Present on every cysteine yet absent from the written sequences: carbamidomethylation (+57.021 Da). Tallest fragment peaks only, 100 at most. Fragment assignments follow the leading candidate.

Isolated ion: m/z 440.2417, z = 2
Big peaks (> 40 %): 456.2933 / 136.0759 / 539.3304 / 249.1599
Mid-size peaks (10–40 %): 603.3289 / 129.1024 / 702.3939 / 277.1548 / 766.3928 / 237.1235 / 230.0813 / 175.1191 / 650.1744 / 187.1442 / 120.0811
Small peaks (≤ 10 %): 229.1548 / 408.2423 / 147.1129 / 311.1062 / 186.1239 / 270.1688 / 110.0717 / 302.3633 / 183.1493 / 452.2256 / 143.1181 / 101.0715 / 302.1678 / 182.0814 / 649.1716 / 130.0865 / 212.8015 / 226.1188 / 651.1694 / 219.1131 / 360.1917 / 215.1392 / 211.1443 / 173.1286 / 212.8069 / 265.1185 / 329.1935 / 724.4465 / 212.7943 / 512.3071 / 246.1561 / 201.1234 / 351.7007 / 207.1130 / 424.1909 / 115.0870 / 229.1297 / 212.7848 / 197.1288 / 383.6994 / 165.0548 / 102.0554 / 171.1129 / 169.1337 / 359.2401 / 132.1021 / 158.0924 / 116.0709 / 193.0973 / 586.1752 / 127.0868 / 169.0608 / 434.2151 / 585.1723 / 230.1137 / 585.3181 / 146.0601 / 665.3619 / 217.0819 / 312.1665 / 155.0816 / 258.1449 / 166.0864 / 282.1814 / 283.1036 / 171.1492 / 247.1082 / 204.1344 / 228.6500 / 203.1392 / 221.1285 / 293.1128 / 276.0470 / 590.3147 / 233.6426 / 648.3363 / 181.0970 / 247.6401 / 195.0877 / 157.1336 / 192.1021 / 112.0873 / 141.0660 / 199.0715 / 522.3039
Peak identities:
ion	m/z
y1	175.1191
y2	246.1561
y3	359.2401
y4	456.2933
y4++	228.6500
y5	603.3289
y5++	302.1678
y6	766.3928
y6++	383.6994
b2	277.1548
b3	424.1909
y1-NH3	158.0924
y2-NH3	229.1297
y5-CH4SO	539.3304
y5-CH4SO++	270.1688
y6-CH4SO	702.3939
y6-CH4SO++	351.7007
b3-CH4SO	360.1917
a2	249.1599
parent-CH4SO++	408.2423
PI-CO internal	183.1493
PI internal	211.1443
PIA internal	282.1814
YM(ox) internal	311.1062
immonium R-NH3	112.0873
immonium Y	136.0759
Interpretation: IYM(ox)PIAR (secure, 99%)
Mods: oxidation on M3; Molecular formula: C40H66N10O10S; Measured neutral mass: 878.469 Da; Stretches of unproven order: none

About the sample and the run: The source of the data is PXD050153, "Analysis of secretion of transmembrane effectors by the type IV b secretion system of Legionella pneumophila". The sample was sourced from Legionella pneumophila. enzyme=trypsin. The spectra come from Q Exactive, and fragmentation was by HCD.